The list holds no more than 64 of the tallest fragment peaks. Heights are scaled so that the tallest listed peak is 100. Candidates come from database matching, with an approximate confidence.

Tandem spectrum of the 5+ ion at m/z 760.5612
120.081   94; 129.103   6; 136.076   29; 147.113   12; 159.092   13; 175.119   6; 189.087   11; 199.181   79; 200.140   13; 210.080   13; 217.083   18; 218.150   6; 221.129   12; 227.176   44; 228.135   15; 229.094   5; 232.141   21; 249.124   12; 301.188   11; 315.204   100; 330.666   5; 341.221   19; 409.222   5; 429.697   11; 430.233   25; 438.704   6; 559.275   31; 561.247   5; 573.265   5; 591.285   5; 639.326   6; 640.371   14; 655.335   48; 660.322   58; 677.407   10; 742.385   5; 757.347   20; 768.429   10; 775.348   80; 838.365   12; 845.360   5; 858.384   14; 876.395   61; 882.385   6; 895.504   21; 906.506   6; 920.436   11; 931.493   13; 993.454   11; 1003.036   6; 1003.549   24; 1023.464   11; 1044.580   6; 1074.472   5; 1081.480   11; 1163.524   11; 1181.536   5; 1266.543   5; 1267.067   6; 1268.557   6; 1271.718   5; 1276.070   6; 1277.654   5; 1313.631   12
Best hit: Q(deam)MSATAKGRVRLLNNWDVC(cam)ADMVGTFTDTEDPAK
Certainty: unlikely, 30%
Next best: QMSATAKGRVRLLN(deam)NWDVC(cam)ADMVGTFTDTEDPAK (unlikely, 30%); QMSATAKGRVRLLNN(deam)WDVC(cam)ADMVGTFTDTEDPAK (unlikely, 25%); QMSATAKGRVRLLNNWDVC(cam)ADMVGTFTDTEDPAK picked at isotope +1 (unlikely, 5%)
Protein match: Retinol-binding protein 4 (RBP4, P02753)
Position in protein: 70-103
Species: Homo sapiens
What each peak is (first sequence): 120.08 (immonium F) | 129.10 (y1-18) | 147.11 (y1) | 159.09 (immonium W) | 189.09 (internal TD-28) | 199.18 (internal LL-28) | 200.14 (y2-18) | 217.08 (internal TD) | 218.15 (y2) | 221.13 (internal TF-28) | 227.18 (internal LL) | 228.14 (internal LN) | 229.09 (internal NN) | 249.12 (internal TF) | 301.19 (internal TAK) | 315.20 (y3) | 330.67 (y6^2) | 341.22 (internal LLN) | 429.70 (y8-18^2) | 430.23 (y4) | 438.70 (y8^2) | 559.28 (y5) | 660.32 (y6) | 757.35 (y7-18) | 775.35 (y7) | 858.38 (y8-18) | 876.40 (y8) | 1023.46 (y9) | 1163.52 (y11-18) | 1181.54 (y11)

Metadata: The biological material was derived from Homo sapiens. Fragmentation was carried out by HCD.